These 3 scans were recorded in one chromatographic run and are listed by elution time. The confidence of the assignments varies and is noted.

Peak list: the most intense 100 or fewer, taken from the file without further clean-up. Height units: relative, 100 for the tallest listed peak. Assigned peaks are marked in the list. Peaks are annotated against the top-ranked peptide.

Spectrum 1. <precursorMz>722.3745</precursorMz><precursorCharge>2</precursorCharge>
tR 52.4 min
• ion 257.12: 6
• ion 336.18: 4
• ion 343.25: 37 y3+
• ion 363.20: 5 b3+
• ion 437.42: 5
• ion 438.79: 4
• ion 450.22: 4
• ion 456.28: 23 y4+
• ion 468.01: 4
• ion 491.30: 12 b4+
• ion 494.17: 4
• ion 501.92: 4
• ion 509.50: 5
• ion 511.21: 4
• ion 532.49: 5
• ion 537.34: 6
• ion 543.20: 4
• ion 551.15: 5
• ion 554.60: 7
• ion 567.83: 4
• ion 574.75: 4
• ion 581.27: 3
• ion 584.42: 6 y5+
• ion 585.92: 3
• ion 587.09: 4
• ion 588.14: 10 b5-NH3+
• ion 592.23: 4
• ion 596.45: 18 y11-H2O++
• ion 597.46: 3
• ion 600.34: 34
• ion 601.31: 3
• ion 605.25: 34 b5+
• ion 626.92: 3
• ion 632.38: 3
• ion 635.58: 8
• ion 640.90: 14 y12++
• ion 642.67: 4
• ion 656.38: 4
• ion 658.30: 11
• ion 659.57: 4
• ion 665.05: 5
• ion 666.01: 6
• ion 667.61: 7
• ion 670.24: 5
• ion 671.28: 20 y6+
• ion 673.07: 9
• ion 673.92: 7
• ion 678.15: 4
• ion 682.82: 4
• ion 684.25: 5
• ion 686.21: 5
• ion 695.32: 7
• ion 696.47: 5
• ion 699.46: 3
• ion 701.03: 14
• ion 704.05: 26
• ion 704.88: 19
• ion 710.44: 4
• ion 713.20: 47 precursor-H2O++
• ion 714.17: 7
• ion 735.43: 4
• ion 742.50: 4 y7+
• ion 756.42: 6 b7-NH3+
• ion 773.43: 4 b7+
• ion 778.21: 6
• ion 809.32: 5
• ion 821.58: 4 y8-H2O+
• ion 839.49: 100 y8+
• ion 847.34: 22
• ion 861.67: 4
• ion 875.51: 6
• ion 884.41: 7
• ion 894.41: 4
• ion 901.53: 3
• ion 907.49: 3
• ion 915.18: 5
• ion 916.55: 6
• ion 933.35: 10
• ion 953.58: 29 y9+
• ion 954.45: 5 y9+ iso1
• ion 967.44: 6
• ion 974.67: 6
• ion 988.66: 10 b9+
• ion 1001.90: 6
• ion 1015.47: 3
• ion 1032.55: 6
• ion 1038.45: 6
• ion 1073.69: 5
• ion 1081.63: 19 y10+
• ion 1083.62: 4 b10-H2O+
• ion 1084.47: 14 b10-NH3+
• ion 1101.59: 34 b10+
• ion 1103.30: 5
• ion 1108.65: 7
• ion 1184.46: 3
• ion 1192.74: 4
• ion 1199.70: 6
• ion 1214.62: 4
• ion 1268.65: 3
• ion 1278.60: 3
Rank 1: YAQQNPASQLPAR, near certain, 99%
Precursor neutral mass: 1442.734 Da | Order not fixed by the main ion series: A2-Q3, P11-R13

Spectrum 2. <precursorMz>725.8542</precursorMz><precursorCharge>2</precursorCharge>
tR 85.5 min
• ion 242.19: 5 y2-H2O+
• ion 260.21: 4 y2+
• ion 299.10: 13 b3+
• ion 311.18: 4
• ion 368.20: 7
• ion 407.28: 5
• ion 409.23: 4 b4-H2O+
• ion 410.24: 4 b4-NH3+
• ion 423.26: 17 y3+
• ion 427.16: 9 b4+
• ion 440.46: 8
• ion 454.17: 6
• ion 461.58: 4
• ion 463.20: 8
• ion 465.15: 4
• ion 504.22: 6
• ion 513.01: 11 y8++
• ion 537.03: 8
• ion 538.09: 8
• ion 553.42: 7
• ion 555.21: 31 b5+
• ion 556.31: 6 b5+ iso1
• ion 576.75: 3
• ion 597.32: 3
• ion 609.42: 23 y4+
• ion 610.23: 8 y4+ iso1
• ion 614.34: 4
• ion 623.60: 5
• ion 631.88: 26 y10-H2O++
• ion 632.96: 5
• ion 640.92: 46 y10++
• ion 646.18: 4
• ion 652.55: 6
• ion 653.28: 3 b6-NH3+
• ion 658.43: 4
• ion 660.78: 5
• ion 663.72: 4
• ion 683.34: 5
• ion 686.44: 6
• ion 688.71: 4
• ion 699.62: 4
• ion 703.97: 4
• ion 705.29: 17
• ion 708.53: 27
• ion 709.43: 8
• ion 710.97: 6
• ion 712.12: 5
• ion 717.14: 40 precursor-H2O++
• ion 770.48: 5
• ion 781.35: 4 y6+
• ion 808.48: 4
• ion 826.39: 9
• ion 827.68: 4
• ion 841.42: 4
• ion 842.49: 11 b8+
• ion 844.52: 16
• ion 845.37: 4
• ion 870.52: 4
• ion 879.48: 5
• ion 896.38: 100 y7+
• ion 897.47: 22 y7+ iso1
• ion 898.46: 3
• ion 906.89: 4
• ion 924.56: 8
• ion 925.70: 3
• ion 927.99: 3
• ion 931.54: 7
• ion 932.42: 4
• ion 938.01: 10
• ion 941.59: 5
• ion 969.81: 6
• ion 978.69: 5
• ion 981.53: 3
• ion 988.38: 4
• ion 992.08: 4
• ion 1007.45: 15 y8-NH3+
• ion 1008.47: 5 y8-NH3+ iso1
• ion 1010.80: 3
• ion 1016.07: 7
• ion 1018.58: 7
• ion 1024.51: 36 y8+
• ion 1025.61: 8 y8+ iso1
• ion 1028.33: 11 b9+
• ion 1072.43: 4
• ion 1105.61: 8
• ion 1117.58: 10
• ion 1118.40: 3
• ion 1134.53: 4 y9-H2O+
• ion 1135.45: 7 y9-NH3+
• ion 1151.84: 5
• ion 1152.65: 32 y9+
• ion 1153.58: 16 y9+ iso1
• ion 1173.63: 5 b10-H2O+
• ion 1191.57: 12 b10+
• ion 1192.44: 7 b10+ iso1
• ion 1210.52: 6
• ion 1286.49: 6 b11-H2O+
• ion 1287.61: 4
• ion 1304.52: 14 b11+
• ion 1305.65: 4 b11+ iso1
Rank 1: GLQQQN[Deamidated]GDWYLK, near certain, 99%
Precursor neutral mass: 1449.694 Da | Order not fixed by the main ion series: G1-L2, G7-D8

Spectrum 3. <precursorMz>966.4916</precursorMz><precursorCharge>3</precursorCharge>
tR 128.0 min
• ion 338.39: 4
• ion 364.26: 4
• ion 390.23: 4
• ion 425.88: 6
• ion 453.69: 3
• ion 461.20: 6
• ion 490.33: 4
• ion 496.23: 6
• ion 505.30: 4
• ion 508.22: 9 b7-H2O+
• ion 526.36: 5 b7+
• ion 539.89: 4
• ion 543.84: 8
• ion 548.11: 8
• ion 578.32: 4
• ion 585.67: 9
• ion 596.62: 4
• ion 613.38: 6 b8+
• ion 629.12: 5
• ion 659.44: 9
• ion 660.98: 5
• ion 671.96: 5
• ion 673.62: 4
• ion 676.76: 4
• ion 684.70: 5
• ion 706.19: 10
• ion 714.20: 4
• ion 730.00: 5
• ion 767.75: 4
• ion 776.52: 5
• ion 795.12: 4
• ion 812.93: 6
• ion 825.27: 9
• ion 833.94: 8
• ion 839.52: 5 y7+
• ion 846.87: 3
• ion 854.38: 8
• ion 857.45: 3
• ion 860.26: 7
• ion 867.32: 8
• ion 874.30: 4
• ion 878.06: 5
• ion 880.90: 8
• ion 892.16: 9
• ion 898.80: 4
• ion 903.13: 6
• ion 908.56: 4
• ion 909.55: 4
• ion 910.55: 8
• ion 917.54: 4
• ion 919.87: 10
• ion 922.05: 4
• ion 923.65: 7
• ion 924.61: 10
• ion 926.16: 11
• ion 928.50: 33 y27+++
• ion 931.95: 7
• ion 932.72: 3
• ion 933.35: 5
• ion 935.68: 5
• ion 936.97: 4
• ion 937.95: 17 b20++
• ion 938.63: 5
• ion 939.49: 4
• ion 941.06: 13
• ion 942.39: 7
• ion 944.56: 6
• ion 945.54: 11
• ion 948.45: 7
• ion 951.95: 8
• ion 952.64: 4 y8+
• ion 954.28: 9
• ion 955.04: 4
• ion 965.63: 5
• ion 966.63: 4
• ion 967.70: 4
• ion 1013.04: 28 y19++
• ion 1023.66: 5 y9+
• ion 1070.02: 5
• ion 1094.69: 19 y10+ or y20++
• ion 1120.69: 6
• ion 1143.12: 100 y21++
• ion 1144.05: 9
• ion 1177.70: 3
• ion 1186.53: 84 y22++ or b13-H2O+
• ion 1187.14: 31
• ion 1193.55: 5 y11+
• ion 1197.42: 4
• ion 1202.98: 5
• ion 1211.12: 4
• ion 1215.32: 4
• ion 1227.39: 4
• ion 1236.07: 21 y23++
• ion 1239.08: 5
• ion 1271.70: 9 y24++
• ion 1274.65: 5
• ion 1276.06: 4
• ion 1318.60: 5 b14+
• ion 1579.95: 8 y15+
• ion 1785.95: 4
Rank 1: GGPGSAVSPYPSFNPSSDVAALH[Carbamidomethyl]NAITVK, long shot, 35%
Precursor neutral mass: 2896.453 Da

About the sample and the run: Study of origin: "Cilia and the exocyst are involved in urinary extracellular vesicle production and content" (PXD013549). The sample is from Canis lupus familiaris. Experimental condition: strain: MDCK; material: extracellular vesicles from conditioned medium; medium: MEM with 5% exosome-depleted FBS; extract: ultracentrifugation pellet, tryptic digest. The proteins were cleaved with trypsin. Note that the instrument was LTQ Orbitrap Elite. The fragment scans are low resolution (about ±0.5 m/z).